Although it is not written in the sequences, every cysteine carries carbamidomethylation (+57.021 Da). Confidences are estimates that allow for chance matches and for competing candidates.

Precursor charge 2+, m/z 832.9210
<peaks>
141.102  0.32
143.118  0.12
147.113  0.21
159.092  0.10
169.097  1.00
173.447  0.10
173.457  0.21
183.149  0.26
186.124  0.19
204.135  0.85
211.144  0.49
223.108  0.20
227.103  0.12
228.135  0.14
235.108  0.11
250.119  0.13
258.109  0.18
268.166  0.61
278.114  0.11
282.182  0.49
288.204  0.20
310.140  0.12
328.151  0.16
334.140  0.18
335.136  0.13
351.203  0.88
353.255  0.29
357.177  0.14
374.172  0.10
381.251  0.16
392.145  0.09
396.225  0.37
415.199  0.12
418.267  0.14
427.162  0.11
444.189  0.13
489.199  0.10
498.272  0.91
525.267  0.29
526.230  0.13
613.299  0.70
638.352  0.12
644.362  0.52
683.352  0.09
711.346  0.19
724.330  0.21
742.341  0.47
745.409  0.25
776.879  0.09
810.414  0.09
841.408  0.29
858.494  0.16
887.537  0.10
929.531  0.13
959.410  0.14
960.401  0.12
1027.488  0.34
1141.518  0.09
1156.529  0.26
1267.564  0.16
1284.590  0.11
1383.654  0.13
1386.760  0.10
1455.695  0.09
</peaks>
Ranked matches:
  IPAVQEWVEN[Deamidated]FFGK - secure
Formula: C80H113N17O22
Calculated mass: 1663.8246 Da
Cleavages seen: 12 of 13
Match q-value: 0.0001
From protein: Chaperone protein DnaK (dnaK, Q8RH05)
Protein positions: 317-330
Protein's organism: Fusobacterium nucleatum
Order taken from the database: I1-P2
Peaks accounted for: 169.097 (PA internal); 498.272 (y4); 351.203 (y3); 204.135 (y2); 613.299 (y5); 268.166 (PAV internal); 211.144 (b2); 282.182 (b3); 742.341 (y6); 396.225 (PAVQ internal); 1027.488 (y8); 141.102 (PA-CO internal); 525.267 (PAVQE internal); 353.255 (a4); 841.408 (y7); 183.149 (a2); 1156.529 (y9); 724.330 (y6-H2O); 147.113 (y1); 186.124 (y2-H2O); 711.346 (PAVQEW internal); 258.109 (QE internal); 1267.564 (y10-NH3); 381.251 (b4); 357.177 (VQE internal); 228.135 (VQ internal); 444.189 (QEW internal); 1383.654 (y11); 415.199 (EWV internal); 638.352 (b6); 1284.590 (y10); 159.092 (W immonium); 392.145 (EN[Deamidated]F internal)

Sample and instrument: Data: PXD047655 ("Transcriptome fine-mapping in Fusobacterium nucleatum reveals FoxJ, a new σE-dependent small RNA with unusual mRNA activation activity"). Organism: Fusobacterium nucleatum subsp. nucleatum ATCC 23726. The peptides come from proteins digested with trypsin. Spectra were recorded on Orbitrap Fusion using HCD fragmentation.